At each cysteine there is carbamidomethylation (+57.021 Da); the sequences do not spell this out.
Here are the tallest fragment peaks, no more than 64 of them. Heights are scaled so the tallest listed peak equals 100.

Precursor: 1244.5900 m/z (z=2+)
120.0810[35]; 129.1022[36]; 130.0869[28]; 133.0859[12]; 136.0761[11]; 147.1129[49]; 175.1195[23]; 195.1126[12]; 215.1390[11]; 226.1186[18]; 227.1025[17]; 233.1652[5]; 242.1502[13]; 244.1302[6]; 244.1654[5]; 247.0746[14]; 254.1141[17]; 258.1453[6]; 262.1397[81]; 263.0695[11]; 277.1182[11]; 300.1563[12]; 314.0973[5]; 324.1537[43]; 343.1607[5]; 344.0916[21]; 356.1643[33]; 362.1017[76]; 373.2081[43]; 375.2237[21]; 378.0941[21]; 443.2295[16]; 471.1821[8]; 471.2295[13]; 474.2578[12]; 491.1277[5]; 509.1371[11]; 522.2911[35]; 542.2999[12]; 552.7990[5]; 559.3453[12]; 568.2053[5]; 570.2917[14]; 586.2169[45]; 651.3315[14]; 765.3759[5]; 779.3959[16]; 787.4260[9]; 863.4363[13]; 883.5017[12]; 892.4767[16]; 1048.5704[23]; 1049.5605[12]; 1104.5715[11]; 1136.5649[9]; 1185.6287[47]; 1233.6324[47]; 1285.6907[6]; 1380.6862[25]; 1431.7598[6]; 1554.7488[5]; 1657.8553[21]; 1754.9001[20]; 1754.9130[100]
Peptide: QIMDDMPPEFVHGVIQEFIDK
Estimated confidence: 0.90
PTMs: none
Elemental formula: C112H170N26O34S2
Calculated mass: 2487.1814 Da
Mass error: -6.4 ppm
Matched intensity: 62%
Bonds covered: 13 of 20
Residues whose order the peaks leave open: Q1-I2, M3-M6, P8-E9, F10-V11, G13-V14
Annotated peaks: immonium F 120.0810 | y1-H2O 129.1022 | y1-NH3 130.0869 | y1 147.1129 | internal PP 195.1126 | internal PE 227.1025 | b2 242.1502 | y2-H2O 244.1302 | internal MD 247.0746 | y2 262.1397 | internal EF 277.1182 | internal PPE 324.1537 | b3-NH3 356.1643 | internal MDD 362.1017 | y3 375.2237 | y4 522.2911 | internal PPEFV 570.2917 | b5-NH3 586.2169 | y5 651.3315 | y6 779.3959 | y7 892.4767 | y9 1048.5704 | y10 1185.6287 | y12 1431.7598 | y14 1657.8553 | y15 1754.9130

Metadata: Organisms in this study: Spodoptera frugiperda and Trichoplusia ni. Proteins were proteolysed with trypsin. Fragment peaks have been charge-reduced to 1+ wherever their charge could be determined.